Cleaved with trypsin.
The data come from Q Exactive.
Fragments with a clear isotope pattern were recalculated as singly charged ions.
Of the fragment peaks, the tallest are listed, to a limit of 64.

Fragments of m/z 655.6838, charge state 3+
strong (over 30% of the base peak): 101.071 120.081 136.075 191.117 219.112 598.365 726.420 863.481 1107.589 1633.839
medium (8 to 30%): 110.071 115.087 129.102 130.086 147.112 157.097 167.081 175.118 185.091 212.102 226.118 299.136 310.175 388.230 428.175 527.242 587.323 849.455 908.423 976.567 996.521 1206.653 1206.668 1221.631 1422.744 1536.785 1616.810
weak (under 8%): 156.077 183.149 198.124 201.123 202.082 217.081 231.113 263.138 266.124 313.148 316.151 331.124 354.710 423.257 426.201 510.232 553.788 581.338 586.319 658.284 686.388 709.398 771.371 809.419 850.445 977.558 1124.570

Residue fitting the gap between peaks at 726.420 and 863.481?
Difference 137.061, in line with histidine (H) (residue mass 137.059).

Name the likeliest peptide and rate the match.
FALPNSEVMIHQPLGGVR [0.99]

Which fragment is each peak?
* 219.112 = b2
* 1633.839 = y15
* 598.365 = y6
* 120.081 = imm(F)
* 863.481 = y8
* 191.117 = a2
* 101.071 = imm(Q)
* 726.420 = y7
* 157.097 = int GV
* 110.071 = imm(H)
* 1422.744 = y13
* 212.102 = int PN
* 1536.785 = y14
* 976.567 = y9
* 129.102 = int GV-CO
* 1206.668 = y11
* 175.118 = y1
* 428.175 = int PNSE
* 226.118 = int QP
* 1616.810 = b15-H2O
* 388.230 = y4
* 527.242 = int PNSEV
* 658.284 = int PNSEVM
* 266.124 = int HQ
* 202.082 = int NS
* 316.151 = int SEV
* 709.398 = y7-NH3
* 198.124 = int QP-CO
* 217.081 = int SE
* 581.338 = y6-NH3
* 331.124 = int NSE

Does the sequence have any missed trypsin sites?
No, none.